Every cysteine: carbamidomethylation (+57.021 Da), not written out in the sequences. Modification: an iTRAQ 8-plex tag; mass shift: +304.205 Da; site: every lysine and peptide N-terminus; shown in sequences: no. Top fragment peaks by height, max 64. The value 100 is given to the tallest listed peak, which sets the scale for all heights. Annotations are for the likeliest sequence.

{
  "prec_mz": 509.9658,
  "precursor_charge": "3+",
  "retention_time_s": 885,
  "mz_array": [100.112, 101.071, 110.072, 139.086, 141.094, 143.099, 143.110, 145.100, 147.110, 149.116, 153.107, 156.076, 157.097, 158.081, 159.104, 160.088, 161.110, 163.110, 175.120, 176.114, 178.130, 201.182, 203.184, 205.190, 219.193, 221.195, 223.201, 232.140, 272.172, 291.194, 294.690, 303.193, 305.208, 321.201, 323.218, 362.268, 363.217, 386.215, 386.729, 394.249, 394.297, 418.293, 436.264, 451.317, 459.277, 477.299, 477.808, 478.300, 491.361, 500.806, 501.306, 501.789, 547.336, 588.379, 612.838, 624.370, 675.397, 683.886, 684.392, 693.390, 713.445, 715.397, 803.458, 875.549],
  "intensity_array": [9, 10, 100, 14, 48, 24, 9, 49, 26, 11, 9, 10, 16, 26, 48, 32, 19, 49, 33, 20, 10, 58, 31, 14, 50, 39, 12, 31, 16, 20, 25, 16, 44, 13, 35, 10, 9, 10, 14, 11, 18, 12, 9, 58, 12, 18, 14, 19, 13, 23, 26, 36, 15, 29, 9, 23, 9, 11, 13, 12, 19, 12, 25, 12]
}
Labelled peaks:
y1 451.32
y2 588.38
y2++ 294.69
y3++ 363.22
b1 418.29
b2 547.34
b3 675.40
b4 803.46
imm. Q 101.07
imm. H 110.07
tag ion 305.21
Possible sequences:
  IEQQHHK [almost certain, 98%]
Monoisotopic mass: 1526.8779 Da; Explained intensity: 23%; Bonds covered: 6 of 6; Specificity: one end was not made by the enzyme

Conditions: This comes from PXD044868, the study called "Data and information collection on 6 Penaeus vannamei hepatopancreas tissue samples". The biological material was derived from Penaeus vannamei. Sample details: material: hepatopancreas; treatment: white spot syndrome virus infection; time: 12 h post infection. Enzyme: trypsin. The instrument was Q Exactive HF.